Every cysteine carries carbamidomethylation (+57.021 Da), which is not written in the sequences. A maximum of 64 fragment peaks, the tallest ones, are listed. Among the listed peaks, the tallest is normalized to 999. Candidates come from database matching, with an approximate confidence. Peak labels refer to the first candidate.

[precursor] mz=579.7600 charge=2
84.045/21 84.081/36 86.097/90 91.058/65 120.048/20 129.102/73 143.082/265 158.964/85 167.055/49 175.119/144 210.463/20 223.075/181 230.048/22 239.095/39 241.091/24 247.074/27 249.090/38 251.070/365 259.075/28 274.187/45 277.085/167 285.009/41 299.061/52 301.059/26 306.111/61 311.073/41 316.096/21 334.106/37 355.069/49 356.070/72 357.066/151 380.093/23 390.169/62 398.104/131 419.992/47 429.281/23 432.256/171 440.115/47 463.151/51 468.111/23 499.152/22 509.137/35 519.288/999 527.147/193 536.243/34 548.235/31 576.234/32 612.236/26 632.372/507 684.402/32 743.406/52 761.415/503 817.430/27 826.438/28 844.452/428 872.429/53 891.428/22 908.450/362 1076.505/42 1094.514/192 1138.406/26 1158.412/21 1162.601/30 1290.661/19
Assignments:
y(1)+: 175.119
y(2)+: 274.187
y(4)+: 432.256
y(5)+: 519.288
y(6)+: 632.372
y(7)+: 761.415
y(8)+: 908.450
y(9)++: 536.243
b(2)+: 251.070
b(3)+: 398.104
b(4)+: 527.147
y(7)-H2O+: 743.406
y(8)-CH4SO+: 844.452
y(8)-NH3+: 891.428
b(3)-CH4SO+: 334.106
b(3)-H2O+: 380.093
b(4)-CH4SO+: 463.151
b(4)-H2O+: 509.137
b(5)-CH4SO+: 576.234
a(2)+: 223.075
a(4)+: 499.152
int. M[+15.9949]E-CO: 249.090
int. M[+15.9949]E-H2O: 259.075
int. M[+15.9949]E: 277.085
int. M[+31.9898]M[+15.9949]: 311.073
int. M[+15.9949]EI: 390.169
int. M[+31.9898]M[+15.9949]E: 440.115
Imm-E-H2O: 84.045
Imm-L/I: 86.097
Suggested sequence: SM[+31.9898]M[+15.9949]EISSAVR - 0.90
PTMs: dioxidation on M2 and oxidation on M3
Chemical formula: C44H79N13O19S2
Error: -0.2 ppm
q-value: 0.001
Protein: K(+)-insensitive pyrophosphate-energized proton pump (hppA, A0A2K5AQX4)
Protein positions: 35-44
Stretches of unproven order: S7-A8

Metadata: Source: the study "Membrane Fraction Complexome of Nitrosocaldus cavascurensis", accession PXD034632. The sample was taken from Candidatus Nitrosocaldus cavascurensis. Sample conditions: material: cell membrane fraction; medium: freshwater medium with 1 mM ammonium chloride and 1 mM pyruvate; setting: bioreactor batch culture at 68 °C, pH 7.0; extract: n-dodecyl-beta-D-maltoside solubilized membrane proteins, blue-native PAGE gel bands. Protein cleavage by trypsin. Spectra were acquired on Q Exactive HF. Fragment m/z values are singly charged equivalents where a charge could be assigned, and as recorded otherwise.